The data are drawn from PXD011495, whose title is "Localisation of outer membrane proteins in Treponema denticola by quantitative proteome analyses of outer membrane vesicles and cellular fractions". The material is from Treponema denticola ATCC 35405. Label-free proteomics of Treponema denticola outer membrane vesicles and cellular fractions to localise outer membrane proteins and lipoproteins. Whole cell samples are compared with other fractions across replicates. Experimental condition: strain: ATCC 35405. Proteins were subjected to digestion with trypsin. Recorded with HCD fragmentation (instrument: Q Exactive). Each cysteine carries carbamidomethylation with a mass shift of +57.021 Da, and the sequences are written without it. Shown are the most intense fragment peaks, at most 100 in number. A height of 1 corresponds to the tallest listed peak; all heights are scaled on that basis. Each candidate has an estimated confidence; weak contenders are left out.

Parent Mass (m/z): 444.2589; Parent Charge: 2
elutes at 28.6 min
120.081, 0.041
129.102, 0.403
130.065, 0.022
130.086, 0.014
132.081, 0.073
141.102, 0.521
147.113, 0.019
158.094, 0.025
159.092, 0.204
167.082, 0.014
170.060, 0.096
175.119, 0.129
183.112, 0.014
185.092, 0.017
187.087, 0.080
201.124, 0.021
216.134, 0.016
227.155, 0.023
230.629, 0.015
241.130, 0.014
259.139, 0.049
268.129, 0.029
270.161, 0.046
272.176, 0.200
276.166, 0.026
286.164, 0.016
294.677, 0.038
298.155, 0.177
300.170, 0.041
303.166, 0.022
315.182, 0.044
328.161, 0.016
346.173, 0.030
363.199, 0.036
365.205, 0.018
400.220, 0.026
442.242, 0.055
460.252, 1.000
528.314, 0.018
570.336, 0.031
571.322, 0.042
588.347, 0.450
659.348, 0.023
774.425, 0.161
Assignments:
y(1): 175.119
y(2): 276.166
y(3): 363.199
y(4): 460.252
y(4)²⁺: 230.629
y(5): 588.347
y(5)²⁺: 294.677
y(6): 774.425
b(2): 300.170
y(1)-NH3: 158.094
y(2)-NH3: 259.139
y(3)-NH3: 346.173
y(4)-H2O: 442.242
y(5)-H2O: 570.336
y(5)-NH3: 571.322
y(5)-NH3²⁺: 286.164
a(2): 272.176
int(PS-H2O): 167.082
int(PS): 185.092
int(WK): 315.182
immonium W: 159.092
Peptide call: IWKPSTR
Estimated confidence: very high, 99%
Formula: C41H66N12O10
Calculated monoisotopic mass: 886.5025 Da
Bonds covered: 6 of 6
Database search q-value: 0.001
Species: Treponema denticola
Measured neutral mass: 886.503 Da
Residues the ladder does not order: none